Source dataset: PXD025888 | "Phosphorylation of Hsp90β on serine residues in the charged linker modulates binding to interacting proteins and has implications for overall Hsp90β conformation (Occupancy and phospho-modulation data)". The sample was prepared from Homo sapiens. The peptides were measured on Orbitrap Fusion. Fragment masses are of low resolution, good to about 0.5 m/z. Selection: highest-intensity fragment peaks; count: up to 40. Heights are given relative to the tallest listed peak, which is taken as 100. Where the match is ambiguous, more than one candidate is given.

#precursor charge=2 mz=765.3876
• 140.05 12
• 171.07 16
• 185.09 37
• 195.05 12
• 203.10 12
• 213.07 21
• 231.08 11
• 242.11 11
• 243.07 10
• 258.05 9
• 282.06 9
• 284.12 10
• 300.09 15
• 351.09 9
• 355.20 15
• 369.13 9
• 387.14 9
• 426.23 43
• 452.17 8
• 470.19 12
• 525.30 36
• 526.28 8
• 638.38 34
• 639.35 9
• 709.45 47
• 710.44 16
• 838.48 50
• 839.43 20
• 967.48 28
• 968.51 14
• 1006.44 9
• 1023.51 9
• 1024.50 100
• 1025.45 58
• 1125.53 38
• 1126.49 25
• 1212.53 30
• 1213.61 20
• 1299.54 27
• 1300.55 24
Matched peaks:
- y(1), 185.09
- a(2), 203.10
- b(2)-18, 213.07
- b(2), 231.08
- y(2), 284.12
- b(3)-18, 300.09
- y(3), 355.20
- b(4)-18, 387.14
- y(4), 426.23
- y(5), 525.30
- y(5) isotope, 526.28
- y(6), 638.38
- y(6) isotope, 639.35
- y(7), 709.45
- y(7) isotope, 710.44
- y(8), 838.48
- y(8) isotope, 839.43
- y(9), 967.48
- y(9) isotope, 968.51
- y(10)-18, 1006.44
- y(10), 1024.50
- y(10) isotope, 1025.45
- y(11), 1125.53
- y(11) isotope, 1126.49
- y(12), 1212.53
- y(12) isotope, 1213.61
- y(13), 1299.54
- y(13) isotope, 1300.55
ID: ETSSTGEEALVAAVR(+10.01)
Estimated confidence: 99%
PTMs: a heavy SILAC label on R15
Formula: C56[13C]6H106N14[15N]4O26
Calculated monoisotopic mass: 1528.7608 Da
Share of listed intensity explained: 86%
Protein's organism: Homo sapiens
Observed mass: 1528.761 Da